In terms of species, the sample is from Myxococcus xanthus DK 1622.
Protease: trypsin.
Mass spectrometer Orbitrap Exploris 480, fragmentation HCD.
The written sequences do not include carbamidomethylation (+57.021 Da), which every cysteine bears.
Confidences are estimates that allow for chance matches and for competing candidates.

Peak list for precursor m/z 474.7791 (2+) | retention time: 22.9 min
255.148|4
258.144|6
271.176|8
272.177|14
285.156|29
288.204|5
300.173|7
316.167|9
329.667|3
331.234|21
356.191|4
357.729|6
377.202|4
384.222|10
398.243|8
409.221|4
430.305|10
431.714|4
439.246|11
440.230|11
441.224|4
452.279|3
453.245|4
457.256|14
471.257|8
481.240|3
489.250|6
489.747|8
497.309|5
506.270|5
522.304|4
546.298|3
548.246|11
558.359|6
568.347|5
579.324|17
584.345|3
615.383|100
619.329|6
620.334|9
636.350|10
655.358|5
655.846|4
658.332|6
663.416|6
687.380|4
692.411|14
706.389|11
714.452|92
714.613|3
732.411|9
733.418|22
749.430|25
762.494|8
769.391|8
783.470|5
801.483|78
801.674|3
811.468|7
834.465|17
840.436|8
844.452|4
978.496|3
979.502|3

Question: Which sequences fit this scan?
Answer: FSVGQVIAK [99%]

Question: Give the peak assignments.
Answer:
mz,ion
285.156,VGQ internal
316.167,b3-H2O
331.234,y3
357.729,y7^2
384.222,VGQV internal
398.243,GQVI internal
430.305,y4
558.359,y5
615.383,y6
714.452,y7
783.470,y8-H2O
801.483,y8

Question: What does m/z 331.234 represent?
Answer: m/z: 331.234 | Ion: y3 | Description: the last 3 residues (IAK), charge 1+

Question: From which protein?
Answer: M23 peptidase domain protein (MXAN_3554, Q1D6H6), residues 316 to 324.

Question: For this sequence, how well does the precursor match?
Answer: -0.4 ppm, based on a calculated m/z of 474.7793.